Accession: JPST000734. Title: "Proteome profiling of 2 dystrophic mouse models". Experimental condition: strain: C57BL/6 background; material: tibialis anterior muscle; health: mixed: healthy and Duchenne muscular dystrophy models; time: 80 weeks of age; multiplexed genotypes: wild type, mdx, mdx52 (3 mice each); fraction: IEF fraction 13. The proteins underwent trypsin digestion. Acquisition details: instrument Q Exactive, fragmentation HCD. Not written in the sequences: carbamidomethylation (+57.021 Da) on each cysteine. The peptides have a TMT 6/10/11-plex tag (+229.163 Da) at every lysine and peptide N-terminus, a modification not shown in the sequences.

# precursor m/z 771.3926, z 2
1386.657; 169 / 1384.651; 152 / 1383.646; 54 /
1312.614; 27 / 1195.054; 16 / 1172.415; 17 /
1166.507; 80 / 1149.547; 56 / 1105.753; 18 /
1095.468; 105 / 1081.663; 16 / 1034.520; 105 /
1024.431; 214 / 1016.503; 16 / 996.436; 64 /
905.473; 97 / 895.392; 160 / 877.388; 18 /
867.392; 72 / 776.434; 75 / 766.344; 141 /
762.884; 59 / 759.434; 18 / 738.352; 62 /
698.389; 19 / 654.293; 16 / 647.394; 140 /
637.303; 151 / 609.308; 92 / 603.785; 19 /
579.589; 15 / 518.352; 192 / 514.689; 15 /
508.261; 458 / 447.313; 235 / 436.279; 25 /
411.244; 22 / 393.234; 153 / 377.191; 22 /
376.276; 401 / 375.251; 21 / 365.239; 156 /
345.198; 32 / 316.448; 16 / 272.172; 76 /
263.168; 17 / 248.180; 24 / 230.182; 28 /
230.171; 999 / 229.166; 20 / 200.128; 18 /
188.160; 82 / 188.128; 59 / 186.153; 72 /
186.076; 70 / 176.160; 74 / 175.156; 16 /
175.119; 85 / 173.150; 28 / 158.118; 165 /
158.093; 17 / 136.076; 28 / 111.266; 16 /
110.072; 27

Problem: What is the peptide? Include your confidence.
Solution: YDEEEEAAK
Match confidence: 0.99

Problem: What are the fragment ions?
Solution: 136.076: immonium Y; 230.171: tag ion; 365.239: a1; 376.276: y1; 393.234: b1; 447.313: y2; 508.261: b2; 518.352: y3; 609.308: a3; 637.303: b3; 647.394: y4; 738.352: a4; 762.884: prec-NH3^2; 766.344: b4; 776.434: y5; 867.392: a5; 895.392: b5; 905.473: y6; 996.436: a6; 1016.503: y7-H2O; 1024.431: b6; 1034.520: y7; 1095.468: b7; 1149.547: y8; 1166.507: b8

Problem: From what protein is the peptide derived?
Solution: Glycogen [starch] synthase, muscle (Gys1, Q9Z1E4), residues 675 to 683.

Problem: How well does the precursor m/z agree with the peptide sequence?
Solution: Using the theoretical m/z of 771.3904, one obtains an error of +2.8 ppm.

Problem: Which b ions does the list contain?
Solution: b1, b2, b3, b4, b5, b6, b7 and b8.